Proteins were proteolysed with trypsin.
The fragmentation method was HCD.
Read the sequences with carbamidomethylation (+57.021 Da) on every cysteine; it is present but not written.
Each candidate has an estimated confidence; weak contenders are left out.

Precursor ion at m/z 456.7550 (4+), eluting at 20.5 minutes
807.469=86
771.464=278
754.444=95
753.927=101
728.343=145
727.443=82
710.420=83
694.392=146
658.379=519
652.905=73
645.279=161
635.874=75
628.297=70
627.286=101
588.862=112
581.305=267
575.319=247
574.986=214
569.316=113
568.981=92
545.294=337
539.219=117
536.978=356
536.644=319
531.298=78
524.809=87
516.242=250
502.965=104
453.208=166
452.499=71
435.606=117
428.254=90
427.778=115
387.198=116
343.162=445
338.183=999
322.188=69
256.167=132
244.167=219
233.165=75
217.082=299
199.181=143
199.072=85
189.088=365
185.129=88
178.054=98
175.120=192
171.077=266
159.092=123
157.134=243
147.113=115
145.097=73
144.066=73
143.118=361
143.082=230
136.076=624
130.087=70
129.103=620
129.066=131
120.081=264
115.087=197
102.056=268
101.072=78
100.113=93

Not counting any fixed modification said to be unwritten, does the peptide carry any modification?
No modification to report.

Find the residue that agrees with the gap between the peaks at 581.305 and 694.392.
The separation is 113.087, consistent with leucine or isoleucine (L/I) at residue mass 113.084.

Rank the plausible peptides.
TDTSDKKLQLIKDYR
Certainty: firm, 99%

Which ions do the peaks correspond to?
- 101.072: Q immonium
- 136.076: Y immonium
- 175.120: y1
- 189.088: a2
- 199.072: b2-H2O
- 217.082: b2
- 338.183: y2
- 435.606: y10 3+
- 452.499: p-NH3 4+
- 453.208: y3
- 502.965: y12 3+
- 524.809: y8 2+
- 536.644: y13 3+
- 536.978: y13 3+ isotope
- 574.986: y14 3+
- 575.319: y14 3+ isotope
- 581.305: y4
- 588.862: y9 2+
- 652.905: y10 2+
- 694.392: y5
- 710.420: y11 2+
- 753.927: y12 2+
- 807.469: y6

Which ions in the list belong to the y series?
y1, y2, y3, y4, y5, y6, y8, y9, y10, y11, y12, y13 and y14.

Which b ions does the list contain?
b2.

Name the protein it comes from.
14-3-3 protein theta (YWHAQ, P27348), residues 69 to 83.

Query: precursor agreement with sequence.
The computed m/z is 456.7520; the error is therefore +6.6 ppm.